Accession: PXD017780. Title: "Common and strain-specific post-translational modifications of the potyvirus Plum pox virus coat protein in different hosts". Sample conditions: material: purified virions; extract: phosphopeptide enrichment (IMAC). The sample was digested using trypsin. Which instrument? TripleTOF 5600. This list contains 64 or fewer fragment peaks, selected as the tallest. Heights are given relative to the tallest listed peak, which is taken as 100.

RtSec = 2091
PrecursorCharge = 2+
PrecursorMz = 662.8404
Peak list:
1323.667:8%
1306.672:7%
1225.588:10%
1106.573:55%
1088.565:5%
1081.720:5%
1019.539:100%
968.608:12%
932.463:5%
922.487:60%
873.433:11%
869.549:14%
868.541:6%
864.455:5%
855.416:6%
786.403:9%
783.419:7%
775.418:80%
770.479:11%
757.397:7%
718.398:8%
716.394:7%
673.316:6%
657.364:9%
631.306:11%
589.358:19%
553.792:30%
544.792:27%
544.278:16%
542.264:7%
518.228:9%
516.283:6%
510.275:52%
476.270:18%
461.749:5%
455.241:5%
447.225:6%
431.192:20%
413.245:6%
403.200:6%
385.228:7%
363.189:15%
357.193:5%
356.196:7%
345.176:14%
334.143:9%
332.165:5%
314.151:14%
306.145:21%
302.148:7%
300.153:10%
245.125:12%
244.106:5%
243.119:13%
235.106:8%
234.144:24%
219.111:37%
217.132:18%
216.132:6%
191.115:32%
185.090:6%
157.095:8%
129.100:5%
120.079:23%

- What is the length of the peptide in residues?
  Residues: 12.

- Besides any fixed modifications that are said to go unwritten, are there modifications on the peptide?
  Modifications to report: none.

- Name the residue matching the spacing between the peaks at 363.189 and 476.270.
  The separation is 113.081, consistent with leucine or isoleucine (L/I) at residue mass 113.084.

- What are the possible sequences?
  AFSPFGEIIESK (0.99)

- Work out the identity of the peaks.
  1019.539 y9
775.418 y7
922.487 y8
1106.573 y10
510.275 y9++
219.111 b2
191.115 a2
553.792 y10++
544.792 y10-H2O++
234.144 y2
120.079 immonium F
306.145 b3
431.192 internal PFGE
589.358 y5
476.270 y4
544.278 internal PFGEI
363.189 y3
345.176 y3-H2O
300.153 internal GEI
657.364 internal PFGEII
235.106 internal FS
718.398 y6
757.397 y7-H2O
302.148 internal PFG
447.225 internal FGEI
185.090 internal SP
216.132 y2-H2O
403.200 b4
1088.565 y10-H2O
461.749 y8++

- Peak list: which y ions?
  y2, y3, y4, y5, y6, y7, y8, y9 and y10.

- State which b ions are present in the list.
  b2, b3 and b4.

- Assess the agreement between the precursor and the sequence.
  theoretical_mz=662.8428; error=-3.6 ppm.